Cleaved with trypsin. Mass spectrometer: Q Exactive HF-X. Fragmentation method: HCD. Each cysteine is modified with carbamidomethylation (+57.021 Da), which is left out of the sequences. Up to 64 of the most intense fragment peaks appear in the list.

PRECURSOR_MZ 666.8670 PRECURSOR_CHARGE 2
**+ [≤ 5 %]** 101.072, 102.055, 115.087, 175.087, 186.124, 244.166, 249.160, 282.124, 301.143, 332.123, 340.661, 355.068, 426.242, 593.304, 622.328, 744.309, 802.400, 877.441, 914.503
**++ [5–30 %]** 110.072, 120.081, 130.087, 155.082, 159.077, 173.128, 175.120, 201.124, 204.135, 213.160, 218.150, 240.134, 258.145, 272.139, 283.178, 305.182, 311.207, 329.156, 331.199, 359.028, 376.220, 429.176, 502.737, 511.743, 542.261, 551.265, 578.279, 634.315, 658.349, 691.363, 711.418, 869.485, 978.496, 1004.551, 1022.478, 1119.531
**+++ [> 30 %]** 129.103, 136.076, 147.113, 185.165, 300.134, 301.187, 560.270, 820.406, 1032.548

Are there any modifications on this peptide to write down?
Negative.

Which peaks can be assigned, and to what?
147.113  y1 +K
204.135  y2 +G
301.187  y3 +P
329.156  b3 +RGD
711.418  b7
869.485  b9 +TG
1032.548  b10 +Y
129.103  y1-H2O
130.087  y1-NH3
186.124  y2-H2O
283.178  y3-H2O
426.242  b9-H2O^2
1004.551  a10
658.349  precursor-NH3^2
240.134  internal GVT-H2O
258.145  internal GVT
136.076  immonium Y

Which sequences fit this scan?
- RGDLIGVTGYPGK (0.99)

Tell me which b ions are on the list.
b3, b7, b9 and b10.

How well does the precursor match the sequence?
Calc. m/z 666.8672, error -0.2 ppm.